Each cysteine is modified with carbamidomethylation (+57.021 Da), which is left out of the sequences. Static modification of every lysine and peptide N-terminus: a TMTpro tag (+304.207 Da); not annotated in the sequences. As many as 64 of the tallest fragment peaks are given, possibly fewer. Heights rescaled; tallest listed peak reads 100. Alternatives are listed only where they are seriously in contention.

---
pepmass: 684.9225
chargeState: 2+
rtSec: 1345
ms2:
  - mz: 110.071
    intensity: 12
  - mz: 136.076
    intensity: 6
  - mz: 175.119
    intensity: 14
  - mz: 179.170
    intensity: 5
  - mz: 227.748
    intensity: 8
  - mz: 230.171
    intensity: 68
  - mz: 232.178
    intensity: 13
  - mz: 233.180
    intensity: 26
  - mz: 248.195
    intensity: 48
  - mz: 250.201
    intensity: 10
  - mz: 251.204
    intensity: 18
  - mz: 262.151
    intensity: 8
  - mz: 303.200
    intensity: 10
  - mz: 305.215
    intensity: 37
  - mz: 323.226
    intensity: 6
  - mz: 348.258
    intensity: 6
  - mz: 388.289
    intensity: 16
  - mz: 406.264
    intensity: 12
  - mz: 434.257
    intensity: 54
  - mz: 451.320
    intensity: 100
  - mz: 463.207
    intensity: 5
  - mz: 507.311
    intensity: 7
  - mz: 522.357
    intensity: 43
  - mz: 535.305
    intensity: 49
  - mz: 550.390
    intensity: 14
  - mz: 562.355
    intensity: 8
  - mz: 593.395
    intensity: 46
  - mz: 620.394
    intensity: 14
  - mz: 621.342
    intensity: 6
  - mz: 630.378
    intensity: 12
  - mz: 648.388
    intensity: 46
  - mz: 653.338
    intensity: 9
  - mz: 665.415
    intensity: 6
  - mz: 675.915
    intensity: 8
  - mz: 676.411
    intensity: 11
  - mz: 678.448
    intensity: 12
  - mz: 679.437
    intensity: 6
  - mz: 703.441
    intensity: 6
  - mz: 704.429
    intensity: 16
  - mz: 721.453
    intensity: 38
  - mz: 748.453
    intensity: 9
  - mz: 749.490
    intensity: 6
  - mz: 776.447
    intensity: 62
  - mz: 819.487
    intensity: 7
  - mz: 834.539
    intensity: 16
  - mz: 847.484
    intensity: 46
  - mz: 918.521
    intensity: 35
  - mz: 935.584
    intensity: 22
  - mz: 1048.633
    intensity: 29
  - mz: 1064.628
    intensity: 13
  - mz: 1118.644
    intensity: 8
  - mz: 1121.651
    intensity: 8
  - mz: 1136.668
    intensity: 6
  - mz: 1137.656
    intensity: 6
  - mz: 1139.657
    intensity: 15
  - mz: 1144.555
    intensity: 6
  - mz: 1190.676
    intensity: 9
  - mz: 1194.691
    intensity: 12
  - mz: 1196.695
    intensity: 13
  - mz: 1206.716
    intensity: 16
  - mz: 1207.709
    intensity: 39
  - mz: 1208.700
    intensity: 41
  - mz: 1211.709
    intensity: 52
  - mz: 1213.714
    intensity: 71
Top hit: ETIQAAK
Probability correct: 99%
Monoisotopic mass: 1367.8270 Da | Precursor mass error: +2.5 ppm | Intensity explained: 50% | Precursor neutral mass: 1367.830 Da
Ion assignments:
| m/z | ion |
|---|---|
| 305.215 | tag ion |
| 406.264 | a1 |
| 434.257 | b1 |
| 451.320 | y1 |
| 507.311 | a2 |
| 522.357 | y2 |
| 535.305 | b2 |
| 593.395 | y3 |
| 620.394 | a3 |
| 630.378 | b3-H2O |
| 648.388 | b3 |
| 675.915 | prec-H2O(2+) |
| 676.411 | prec-NH3(2+) |
| 703.441 | y4-H2O |
| 704.429 | y4-NH3 |
| 721.453 | y4 |
| 748.453 | a4 |
| 776.447 | b4 |
| 819.487 | a5 |
| 834.539 | y5 |
| 847.484 | b5 |
| 918.521 | b6 |
| 935.584 | y6 |

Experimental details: The sample under study is from Homo sapiens. The sample: material: cells. The protein sample was treated with trypsin for digestion. The fragmentation method was HCD.